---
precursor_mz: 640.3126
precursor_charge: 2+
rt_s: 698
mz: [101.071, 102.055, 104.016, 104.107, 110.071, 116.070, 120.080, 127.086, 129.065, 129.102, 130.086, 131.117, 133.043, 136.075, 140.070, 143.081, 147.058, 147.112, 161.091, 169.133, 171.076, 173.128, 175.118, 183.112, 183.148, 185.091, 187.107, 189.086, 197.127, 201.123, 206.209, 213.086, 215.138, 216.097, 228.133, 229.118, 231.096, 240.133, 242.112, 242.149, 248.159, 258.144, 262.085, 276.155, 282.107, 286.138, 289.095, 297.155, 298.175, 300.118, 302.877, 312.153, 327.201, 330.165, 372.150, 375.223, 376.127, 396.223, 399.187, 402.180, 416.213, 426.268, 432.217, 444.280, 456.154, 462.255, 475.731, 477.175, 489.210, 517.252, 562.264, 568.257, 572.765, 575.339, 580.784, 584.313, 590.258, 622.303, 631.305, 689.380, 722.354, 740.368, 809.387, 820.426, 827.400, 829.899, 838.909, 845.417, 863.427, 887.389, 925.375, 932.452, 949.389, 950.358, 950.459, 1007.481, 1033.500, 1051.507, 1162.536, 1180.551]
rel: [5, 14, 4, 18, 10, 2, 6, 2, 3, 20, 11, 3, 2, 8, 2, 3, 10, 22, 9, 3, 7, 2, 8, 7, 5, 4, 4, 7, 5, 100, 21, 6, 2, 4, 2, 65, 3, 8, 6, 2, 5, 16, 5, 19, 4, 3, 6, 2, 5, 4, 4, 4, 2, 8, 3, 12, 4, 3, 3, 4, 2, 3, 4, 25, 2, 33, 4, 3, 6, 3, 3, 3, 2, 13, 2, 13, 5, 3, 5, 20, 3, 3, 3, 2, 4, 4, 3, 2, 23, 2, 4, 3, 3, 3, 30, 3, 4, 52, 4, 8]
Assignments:
147.112 y1
276.155 y2
375.223 y3
462.255 y4
575.339 y5
689.380 y6
863.427 y7
432.217 y7++
950.459 y8
475.731 y8++
1051.507 y9
1180.551 y10
229.118 b2
330.165 b3
129.102 y1-H2O
130.086 y1-NH3
258.144 y2-H2O
845.417 y7-H2O
932.452 y8-H2O
1033.500 y9-H2O
517.252 y9-H2O++
1162.536 y10-H2O
312.153 b3-H2O
399.187 b4-H2O
887.389 b8-H2O
201.123 a2
631.305 prec-H2O++
161.091 internal TS-CO
171.076 internal TS-H2O
187.107 internal SV
189.086 internal TS
213.086 internal ET-H2O
228.133 internal NL
231.096 internal ET
262.085 internal SC[Propionamide]
289.095 internal C[Propionamide]N
376.127 internal SC[Propionamide]N
402.180 internal C[Propionamide]NL
477.175 internal TSC[Propionamide]N
489.210 internal SC[Propionamide]NL
102.055 imm(E)
Sequence: VETSC[Propionamide]NLSVEK (prob. 90%)
Mods: propionamide on C5; Formula: C52H90N14O21S; Calculated monoisotopic mass: 1278.6126 Da; Intensity explained: 66%; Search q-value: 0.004; Protein: Titin (Ttn, A2ASS6); Protein's organism: Mus musculus; Measured neutral mass: 1278.611 Da; Stretches of unproven order: none

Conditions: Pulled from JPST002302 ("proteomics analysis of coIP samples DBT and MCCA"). The sample analysed here came from Mus musculus. Conditions of this sample: genotype: wild type; treatment: anti-MCCA antibody pull-down. The proteins were cleaved with trypsin. Acquired on Q Exactive with HCD.